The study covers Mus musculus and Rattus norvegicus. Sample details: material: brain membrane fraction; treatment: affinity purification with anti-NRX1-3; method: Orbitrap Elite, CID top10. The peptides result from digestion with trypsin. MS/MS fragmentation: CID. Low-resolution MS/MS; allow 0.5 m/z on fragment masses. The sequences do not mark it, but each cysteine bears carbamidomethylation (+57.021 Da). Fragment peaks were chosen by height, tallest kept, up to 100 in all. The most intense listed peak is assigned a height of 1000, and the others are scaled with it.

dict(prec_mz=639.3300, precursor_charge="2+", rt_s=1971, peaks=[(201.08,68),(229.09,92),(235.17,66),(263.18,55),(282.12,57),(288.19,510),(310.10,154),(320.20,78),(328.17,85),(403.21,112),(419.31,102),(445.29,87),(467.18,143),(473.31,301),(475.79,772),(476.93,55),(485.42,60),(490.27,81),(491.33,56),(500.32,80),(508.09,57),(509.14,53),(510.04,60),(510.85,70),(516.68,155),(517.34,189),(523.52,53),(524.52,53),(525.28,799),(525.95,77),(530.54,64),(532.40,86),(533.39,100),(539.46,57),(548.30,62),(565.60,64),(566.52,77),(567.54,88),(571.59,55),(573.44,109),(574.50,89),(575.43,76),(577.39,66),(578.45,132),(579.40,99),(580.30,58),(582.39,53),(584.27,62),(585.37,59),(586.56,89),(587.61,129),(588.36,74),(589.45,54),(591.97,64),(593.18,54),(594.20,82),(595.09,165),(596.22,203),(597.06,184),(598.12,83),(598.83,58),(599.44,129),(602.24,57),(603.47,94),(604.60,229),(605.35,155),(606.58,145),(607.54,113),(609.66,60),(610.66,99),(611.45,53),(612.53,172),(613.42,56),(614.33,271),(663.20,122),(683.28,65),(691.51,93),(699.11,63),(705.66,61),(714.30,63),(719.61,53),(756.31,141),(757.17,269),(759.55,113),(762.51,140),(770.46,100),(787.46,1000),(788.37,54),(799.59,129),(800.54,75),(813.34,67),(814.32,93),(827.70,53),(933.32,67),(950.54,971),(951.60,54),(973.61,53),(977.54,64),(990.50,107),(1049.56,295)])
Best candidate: EVVYK(fo)NNDIR
Confidence: fairly confident, 90%
Modifications: formylation on K5 | Chemical formula: C55H88N16O19 | Calculated mass: 1276.6412 Da | Precursor mass error: +3.3 ppm | Bond coverage: 6 of 9 | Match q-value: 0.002 | Measured neutral mass: 1276.645 Da
Interpreted peaks: y6 (787.46), y7 (950.54), y8(2+) (525.28), y7(2+) (475.79), y2 (288.19), b4-18 (473.31), y8 (1049.56), y5-17 (614.33), y4 (517.34), y3 (403.21), b8 (990.50), y6-17 (770.46), b2 (229.09), b3 (328.17), y4-17 (500.32), a2 (201.08), b4 (491.33), y7 13C (951.60), y6 13C (788.37)